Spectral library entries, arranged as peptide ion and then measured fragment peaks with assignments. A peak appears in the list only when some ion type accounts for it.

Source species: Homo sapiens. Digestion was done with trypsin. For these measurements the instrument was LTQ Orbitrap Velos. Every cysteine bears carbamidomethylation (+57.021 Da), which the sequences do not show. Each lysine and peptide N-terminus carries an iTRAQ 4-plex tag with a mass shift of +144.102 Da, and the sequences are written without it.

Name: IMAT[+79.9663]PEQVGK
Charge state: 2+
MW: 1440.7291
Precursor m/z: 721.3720
|| m/z (Th) || intensity || ion ||
|| 145.107 || 94 || cleaved tag ||
|| 230.197 || 24 || a1 ||
|| 258.192 || 43 || b1 ||
|| 291.214 || 74 || y1 ||
|| 348.235 || 100 || y2 ||
|| 355.160 || 22 || internal-PEQ ||
|| 389.233 || 16 || b2 ||
|| 447.303 || 44 || y3 ||
|| 460.269 || 16 || b3 ||
|| 543.306 || 52 || b4-98 ||
|| 557.352 || 9 || y4-18 ||
|| 558.335 || 28 || y4-17 ||
|| 575.361 || 15 || y4 ||
|| 686.394 || 6 || y5-18 ||
|| 704.404 || 9 || y5 ||
|| 801.455 || 31 || y6 ||
|| 884.491 || 5 || y7-98 ||
$$$$
Certainty: 0.99